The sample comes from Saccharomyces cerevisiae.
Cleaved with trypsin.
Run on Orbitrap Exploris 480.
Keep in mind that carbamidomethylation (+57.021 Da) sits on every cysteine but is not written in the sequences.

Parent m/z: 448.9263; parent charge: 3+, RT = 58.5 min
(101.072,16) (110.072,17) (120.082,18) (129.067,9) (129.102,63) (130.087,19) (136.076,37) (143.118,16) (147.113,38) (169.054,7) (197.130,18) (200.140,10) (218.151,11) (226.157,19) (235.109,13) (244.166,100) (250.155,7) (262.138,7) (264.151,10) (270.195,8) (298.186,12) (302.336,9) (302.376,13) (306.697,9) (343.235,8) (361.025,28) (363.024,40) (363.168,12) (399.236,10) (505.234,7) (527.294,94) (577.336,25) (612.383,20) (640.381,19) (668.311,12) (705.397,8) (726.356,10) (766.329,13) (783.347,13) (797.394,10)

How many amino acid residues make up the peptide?
It has 11 residues.

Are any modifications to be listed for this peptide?
Modifications to report: none.

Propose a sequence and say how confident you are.
IREQIQAYVPK - secure

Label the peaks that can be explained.
101.072 is Imm-Q, 129.102 is y1-H2O, 130.087 is y1-NH3, 136.076 is Imm-Y, 147.113 is y1, 197.130 is internal VP, 226.157 is y2-H2O, 235.109 is internal AY, 244.166 is y2, 264.151 is b4²⁺, 270.195 is b2, 343.235 is y3, 363.168 is internal QAY, 399.236 is b3, 527.294 is b4, 577.336 is y5, 612.383 is a5, 640.381 is b5, 705.397 is y6

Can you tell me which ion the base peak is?
m/z: 244.166 | Ion: y2 | Description: the last 2 residues (PK), charge 1+